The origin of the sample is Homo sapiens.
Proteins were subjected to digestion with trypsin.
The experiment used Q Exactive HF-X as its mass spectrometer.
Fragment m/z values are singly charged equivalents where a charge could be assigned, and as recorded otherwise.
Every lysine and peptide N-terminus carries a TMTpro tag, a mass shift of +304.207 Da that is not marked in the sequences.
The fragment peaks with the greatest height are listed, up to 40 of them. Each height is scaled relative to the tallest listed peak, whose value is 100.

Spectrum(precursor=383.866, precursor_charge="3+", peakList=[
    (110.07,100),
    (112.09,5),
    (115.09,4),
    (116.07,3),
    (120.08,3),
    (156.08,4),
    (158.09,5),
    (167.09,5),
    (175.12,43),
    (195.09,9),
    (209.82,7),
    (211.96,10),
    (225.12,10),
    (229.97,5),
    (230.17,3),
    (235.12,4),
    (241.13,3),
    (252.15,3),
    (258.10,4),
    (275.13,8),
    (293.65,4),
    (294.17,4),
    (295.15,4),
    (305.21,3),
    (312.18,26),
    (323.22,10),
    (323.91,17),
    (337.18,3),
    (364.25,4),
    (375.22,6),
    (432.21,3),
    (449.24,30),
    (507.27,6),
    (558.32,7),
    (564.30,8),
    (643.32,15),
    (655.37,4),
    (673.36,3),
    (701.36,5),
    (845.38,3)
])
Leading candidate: SDGHHHR
Chance of being right: 99%
Close rivals: none close
Molecular formula: C41[13C]7H73N17[15N]2O14 | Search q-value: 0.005 | From protein: Sarcoplasmic reticulum histidine-rich calcium-binding protein (HRC, P23327) | Residues: 285-291 | Measured neutral mass: 1148.576 Da
What each peak is:
immonium H 110.07
immonium R-NH3 112.09
y1-NH3 158.09
int(GH-CO) 167.09
y1 175.12
int(GH) 195.09
y3++ 225.12
int(HH) 275.13
y4++ 293.65
y2-H2O 294.17
y2-NH3 295.15
cleaved tag 305.21
y2 312.18
a1 364.25
y3-NH3 432.21
y3 449.24
b2 507.27
b3 564.30
y5 643.32
a4 673.36
b4 701.36